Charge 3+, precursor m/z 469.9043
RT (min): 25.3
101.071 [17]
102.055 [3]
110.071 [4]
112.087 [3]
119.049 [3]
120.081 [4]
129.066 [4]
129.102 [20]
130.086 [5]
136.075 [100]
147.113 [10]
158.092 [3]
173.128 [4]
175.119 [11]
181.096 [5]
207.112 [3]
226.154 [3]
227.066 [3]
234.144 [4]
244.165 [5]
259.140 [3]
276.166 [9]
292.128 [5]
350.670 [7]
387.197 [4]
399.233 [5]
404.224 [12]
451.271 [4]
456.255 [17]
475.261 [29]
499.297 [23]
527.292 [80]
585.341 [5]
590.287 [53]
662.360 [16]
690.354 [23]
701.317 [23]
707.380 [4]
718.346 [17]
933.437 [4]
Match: RLEGAYQDAQTR (very high)
PTMs: none | Molecular formula: C58H94N20O21 | Theoretical neutral mass: 1406.6902 Da | Matched intensity: 85% | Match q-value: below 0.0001 | Order not fixed by the main ion series: R1-E3
Marked peaks:
175.119	y1
276.166	y2
404.224	y3
475.261	y4
590.287	y5
718.346	y6
399.233	b3
456.255	b4
527.292	b5
690.354	b6
933.437	b8
158.092	y1-NH3
259.140	y2-NH3
387.197	y3-NH3
701.317	y6-NH3
350.670	y6-H2O++
499.297	a5
662.360	a6
129.066	internal GA
292.128	internal YQ
101.071	Imm-Q
102.055	Imm-E
112.087	Imm-R-NH3
136.075	Imm-Y

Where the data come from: Sample species: Marchantia polymorpha. Digested with trypsin. MS/MS on Q Exactive Plus, fragmentation by HCD.